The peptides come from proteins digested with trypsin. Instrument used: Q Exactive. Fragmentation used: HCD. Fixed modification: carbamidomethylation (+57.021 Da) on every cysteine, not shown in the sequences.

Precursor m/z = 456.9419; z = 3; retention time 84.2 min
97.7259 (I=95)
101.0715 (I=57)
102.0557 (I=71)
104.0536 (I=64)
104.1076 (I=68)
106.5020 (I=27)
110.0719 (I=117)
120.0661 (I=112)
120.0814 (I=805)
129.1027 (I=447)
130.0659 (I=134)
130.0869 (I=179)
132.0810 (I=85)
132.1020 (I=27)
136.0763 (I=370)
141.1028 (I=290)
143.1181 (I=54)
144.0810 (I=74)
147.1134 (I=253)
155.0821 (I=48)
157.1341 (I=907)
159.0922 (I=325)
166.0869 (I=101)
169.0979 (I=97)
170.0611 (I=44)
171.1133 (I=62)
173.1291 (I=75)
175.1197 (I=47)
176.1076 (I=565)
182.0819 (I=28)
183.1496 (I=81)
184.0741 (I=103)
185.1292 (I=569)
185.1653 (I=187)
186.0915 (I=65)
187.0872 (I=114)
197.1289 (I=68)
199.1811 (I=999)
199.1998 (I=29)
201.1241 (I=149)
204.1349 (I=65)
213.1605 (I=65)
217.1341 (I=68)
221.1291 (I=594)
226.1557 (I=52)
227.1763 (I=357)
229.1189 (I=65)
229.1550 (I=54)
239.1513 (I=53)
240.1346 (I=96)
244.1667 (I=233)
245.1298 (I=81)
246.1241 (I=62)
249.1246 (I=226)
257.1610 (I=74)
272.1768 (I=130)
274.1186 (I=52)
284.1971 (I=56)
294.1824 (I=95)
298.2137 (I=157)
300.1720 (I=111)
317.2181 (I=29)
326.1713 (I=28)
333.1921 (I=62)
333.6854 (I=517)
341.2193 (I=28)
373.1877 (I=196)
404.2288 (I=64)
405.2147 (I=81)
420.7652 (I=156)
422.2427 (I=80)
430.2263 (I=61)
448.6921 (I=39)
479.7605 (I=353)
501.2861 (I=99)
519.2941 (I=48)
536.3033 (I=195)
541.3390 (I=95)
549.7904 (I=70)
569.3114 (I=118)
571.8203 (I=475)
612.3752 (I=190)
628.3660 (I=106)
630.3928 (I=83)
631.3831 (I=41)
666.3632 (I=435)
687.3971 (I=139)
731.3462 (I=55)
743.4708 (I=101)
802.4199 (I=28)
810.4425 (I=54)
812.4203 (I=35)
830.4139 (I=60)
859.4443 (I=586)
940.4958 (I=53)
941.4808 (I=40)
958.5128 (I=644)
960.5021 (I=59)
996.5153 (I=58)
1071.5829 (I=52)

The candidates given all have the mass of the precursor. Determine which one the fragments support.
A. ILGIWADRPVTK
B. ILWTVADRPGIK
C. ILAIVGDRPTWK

Answer: C (ILAIVGDRPTWK). Matched b and y ion counts: 5 for A, 5 for B and 13 for C.

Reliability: confident, 99%
Interpreted peaks: 199.1811 = a2+; 958.5128 = y8+; 859.4443 = y7+; 571.8203 = y10++; 129.1027 = y1-H2O+; 227.1763 = b2+; 479.7605 = y8++; 159.0922 = imm W; 147.1134 = y1+; 536.3033 = y9++; 130.0869 = y1-NH3+; 298.2137 = b3+; 687.3971 = y5+; 628.3660 = y11++; 333.1921 = y2+; 430.2263 = y7++; 284.1971 = internal-AIV; 940.4958 = y8-H2O+; 941.4808 = y8-NH3+; 341.2193 = internal-AIVG; 802.4199 = y6+